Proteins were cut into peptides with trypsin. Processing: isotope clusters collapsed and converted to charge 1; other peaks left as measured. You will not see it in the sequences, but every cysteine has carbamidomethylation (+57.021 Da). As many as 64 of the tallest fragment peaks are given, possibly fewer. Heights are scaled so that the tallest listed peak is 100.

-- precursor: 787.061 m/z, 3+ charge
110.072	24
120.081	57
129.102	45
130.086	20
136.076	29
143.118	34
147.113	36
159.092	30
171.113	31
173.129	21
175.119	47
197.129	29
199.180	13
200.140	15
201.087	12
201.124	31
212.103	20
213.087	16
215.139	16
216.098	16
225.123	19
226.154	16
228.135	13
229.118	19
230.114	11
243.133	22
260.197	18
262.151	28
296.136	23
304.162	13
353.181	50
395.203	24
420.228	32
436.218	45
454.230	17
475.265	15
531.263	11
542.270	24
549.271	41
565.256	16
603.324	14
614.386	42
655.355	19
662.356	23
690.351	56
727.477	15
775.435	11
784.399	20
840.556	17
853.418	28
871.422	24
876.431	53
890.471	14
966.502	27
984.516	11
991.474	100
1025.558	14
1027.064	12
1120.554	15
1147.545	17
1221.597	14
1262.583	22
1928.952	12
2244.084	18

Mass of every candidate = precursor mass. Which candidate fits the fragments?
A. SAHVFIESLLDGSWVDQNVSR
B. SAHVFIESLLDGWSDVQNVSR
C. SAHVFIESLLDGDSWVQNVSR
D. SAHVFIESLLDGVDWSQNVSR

Selected: D, SAHVFIESLLDGVDWSQNVSR. Matches among the b and y ions: 14 for A, 14 for B, 14 for C and 17 for D.

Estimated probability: 99%
Assignments: y1+ +R = 175.119 | y2+ +S = 262.151 | y4+ +NV = 475.265 | y5+ +Q = 603.324 | y6+ +S = 690.351 | y7+ +W = 876.431 | y8+ +D = 991.474 | y10+ +GV = 1147.545 | y11+ +D = 1262.583 | b3+ +SAH = 296.136 | b4+ +V = 395.203 | b5+ +F = 542.270 | b6+ +I = 655.355 | b7+ +E = 784.399 | b8+ +S = 871.422 | b8++ = 436.218 | b9+ +L = 984.516 | b8-H2O+ = 853.418 | b9-H2O+ = 966.502 | internal SL-CO = 173.129 | internal SL = 201.124 | internal IE-CO = 215.139 | internal SQ = 216.098 | internal IE-H2O = 225.123 | internal LD = 229.118 | internal IE = 243.133 | immonium H = 110.072 | immonium F = 120.081 | immonium W = 159.092